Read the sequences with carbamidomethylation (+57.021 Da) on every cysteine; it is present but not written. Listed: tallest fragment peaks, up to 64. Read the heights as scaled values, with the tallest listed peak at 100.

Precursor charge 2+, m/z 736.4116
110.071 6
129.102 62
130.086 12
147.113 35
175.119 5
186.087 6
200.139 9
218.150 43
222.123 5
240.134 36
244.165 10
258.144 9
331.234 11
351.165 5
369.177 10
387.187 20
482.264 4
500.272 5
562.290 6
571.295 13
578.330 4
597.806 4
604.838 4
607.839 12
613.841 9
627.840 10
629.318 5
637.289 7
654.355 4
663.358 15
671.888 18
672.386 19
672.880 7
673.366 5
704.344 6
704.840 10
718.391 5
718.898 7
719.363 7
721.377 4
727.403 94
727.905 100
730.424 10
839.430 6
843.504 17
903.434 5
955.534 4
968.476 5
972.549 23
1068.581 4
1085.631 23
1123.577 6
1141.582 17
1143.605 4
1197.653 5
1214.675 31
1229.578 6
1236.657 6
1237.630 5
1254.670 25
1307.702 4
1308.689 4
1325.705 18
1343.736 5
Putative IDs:
  EKEIEIRNEIAK [almost certain]
PTMs: none; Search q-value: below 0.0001; Order not shown by the fragments: R7-E9
Peak identities: 147.113: y1 | 218.150: y2 | 331.234: y3 | 730.424: y6 | 843.504: y7 | 972.549: y8 | 1085.631: y9 | 1214.675: y10 | 607.839: y10^2 | 671.888: y11^2 | 258.144: b2 | 387.187: b3 | 500.272: b4 | 629.318: b5 | 1141.582: b9 | 571.295: b9^2 | 1254.670: b10 | 627.840: b10^2 | 1325.705: b11 | 663.358: b11^2 | 129.102: y1-H2O | 130.086: y1-NH3 | 200.139: y2-H2O | 1197.653: y10-NH3 | 240.134: b2-H2O | 369.177: b3-H2O | 482.264: b4-H2O | 1123.577: b9-H2O | 562.290: b9-H2O^2 | 1236.657: b10-H2O | 1237.630: b10-NH3 | 1307.702: b11-H2O | 1308.689: b11-NH3 | 654.355: b11-H2O^2 | 727.403: precursor-H2O^2 | 672.386: y11^2+i | 727.905: precursor-H2O^2+i

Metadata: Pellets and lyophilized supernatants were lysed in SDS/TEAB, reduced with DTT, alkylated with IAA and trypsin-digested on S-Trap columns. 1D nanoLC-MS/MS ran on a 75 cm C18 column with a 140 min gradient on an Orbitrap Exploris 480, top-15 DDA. The proteins underwent trypsin digestion. Acquisition: HCD on Orbitrap Exploris 480.